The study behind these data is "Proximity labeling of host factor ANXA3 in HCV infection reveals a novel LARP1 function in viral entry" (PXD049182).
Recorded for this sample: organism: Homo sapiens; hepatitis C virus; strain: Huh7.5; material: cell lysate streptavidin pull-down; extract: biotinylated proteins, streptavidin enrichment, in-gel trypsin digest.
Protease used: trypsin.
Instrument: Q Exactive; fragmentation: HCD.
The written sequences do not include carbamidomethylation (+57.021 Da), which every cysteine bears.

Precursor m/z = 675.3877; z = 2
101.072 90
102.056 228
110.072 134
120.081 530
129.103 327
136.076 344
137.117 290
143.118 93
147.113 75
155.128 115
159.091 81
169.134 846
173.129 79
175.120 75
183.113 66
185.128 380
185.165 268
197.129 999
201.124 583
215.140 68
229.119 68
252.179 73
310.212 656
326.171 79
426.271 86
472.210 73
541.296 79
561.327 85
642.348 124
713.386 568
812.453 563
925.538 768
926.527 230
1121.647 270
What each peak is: y1 (185.128) | a2 (201.124) | b2 (229.119) | internal IPV (310.212) | b3 (326.171) | y4 (426.271) | y5 (541.296) | y11++ (561.327) | y6 (642.348) | y7 (713.386) | y8 (812.453) | y9 (925.538) | y11 (1121.647)
Match: DIPVLVATDVAAR(+10)
Estimated probability: 0.99
Modified residues: a heavy SILAC label on R13
Theoretical neutral mass: 1348.7590 Da
Precursor mass error: +1.4 ppm
Bonds covered: 9 of 12
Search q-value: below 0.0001
Measured neutral mass: 1348.761 Da
Order taken from the database: D1-I2, V10-A12